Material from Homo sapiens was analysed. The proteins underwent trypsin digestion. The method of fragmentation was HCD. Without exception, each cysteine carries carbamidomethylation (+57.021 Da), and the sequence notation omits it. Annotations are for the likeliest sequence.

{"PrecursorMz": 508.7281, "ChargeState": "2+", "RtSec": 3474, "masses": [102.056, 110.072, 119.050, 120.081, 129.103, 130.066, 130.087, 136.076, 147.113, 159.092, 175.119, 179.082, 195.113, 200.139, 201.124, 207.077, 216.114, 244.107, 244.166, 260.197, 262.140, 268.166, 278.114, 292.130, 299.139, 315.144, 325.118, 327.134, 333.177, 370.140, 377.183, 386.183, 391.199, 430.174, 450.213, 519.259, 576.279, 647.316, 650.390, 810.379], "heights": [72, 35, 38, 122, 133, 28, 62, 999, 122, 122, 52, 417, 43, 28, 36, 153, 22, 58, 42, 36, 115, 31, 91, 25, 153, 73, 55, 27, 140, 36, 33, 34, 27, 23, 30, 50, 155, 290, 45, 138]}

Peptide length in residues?
Number of residues: 8.

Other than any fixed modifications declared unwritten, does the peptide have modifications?
Yes, as follows: carbamylation on the N-terminus.

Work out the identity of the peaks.
129.103 y_1-H2O, 130.087 y_1-NH3, 136.076 Y immonium, 147.113 y_1, 159.092 W immonium, 179.082 a_1, 207.077 b_1, 216.114 internal-GW-CO, 244.107 internal-GW, 262.140 y_2, 292.130 internal-YAG, 315.144 internal-AGW, 333.177 y_3, 370.140 b_2, 386.183 internal-AGWA, 430.174 internal-GWAD, 519.259 y_4, 576.279 y_5, 647.316 y_6, 810.379 y_7

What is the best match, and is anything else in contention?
{"[Carbamyl]-YYAGWADK": "99%"}

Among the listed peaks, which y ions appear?
y1, y2, y3, y4, y5, y6 and y7.